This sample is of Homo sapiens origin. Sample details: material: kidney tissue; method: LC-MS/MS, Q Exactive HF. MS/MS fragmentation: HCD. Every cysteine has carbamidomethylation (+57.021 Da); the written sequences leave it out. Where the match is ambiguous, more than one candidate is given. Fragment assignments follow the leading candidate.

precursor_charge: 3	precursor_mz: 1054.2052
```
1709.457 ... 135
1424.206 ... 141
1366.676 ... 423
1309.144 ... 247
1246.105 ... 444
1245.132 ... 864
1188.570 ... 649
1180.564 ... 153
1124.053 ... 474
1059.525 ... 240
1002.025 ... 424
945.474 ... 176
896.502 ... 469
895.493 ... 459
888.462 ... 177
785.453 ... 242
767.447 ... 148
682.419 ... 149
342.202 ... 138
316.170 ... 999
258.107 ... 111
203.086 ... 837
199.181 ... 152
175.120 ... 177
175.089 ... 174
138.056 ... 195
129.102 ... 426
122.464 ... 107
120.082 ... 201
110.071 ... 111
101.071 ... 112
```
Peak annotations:
m/z 175.120: y(1) +R
m/z 682.419: y(6)
m/z 888.462: y(17)^2+
m/z 945.474: y(18)^2+ +N
m/z 1002.025: y(19)^2+ +I
m/z 1059.525: y(20)^2+ +D
m/z 1124.053: y(21)^2+ +E
m/z 1188.570: y(22)^2+ +E
m/z 1245.132: y(23)^2+ +L
m/z 1309.144: y(24)^2+ +K
m/z 1366.676: y(25)^2+ +D
m/z 203.086: b(2) +AM
m/z 316.170: b(3) +I
m/z 785.453: b(7)
m/z 767.447: b(7)-H2O
m/z 896.502: b(8)-H2O
m/z 175.089: a(2)
m/z 342.202: internal-IID
Suggested sequence: AMIIDKLEEDINSSMTNSTAASRPPVTLR
Match confidence: probable
PTMs: none
Mass error: +1.1 ppm
Protein's organism: Homo sapiens
Observed mass: 3159.594 Da
Order taken from the database: A1-M2, S13-R23, P24-L28